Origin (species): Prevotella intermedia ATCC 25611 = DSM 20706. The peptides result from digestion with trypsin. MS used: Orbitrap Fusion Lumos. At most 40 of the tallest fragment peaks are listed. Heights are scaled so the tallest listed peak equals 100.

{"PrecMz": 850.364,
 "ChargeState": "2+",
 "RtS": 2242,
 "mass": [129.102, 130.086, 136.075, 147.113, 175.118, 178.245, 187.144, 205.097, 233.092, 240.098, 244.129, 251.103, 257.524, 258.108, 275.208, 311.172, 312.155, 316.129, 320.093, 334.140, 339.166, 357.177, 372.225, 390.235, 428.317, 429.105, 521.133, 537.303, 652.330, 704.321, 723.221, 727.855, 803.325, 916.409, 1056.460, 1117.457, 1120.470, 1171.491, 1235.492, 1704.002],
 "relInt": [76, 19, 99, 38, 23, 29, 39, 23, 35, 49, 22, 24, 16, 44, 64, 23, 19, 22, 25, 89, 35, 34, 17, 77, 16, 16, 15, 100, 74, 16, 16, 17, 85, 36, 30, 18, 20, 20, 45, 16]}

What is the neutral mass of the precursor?
The expression (m/z − 1.00728) × 2 evaluates to 1698.713 Da.

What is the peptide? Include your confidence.
YSTLDGM(ox)LC(triox)DFDKK (90%)

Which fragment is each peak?
y1 147.113
y2 275.208
y3 390.235
y4 537.303
y5 652.330
y6 803.325
y7 916.409
y9 1120.470
y10 1235.492
b2 251.103
y1-H2O 129.102
y1-NH3 130.086
y3-H2O 372.225
y9-CH4SO 1056.460
y10-CH4SO 1171.491
b2-H2O 233.092
b3-H2O 334.140
DK internal 244.129
DGM(ox) internal 320.093
imm. Y 136.075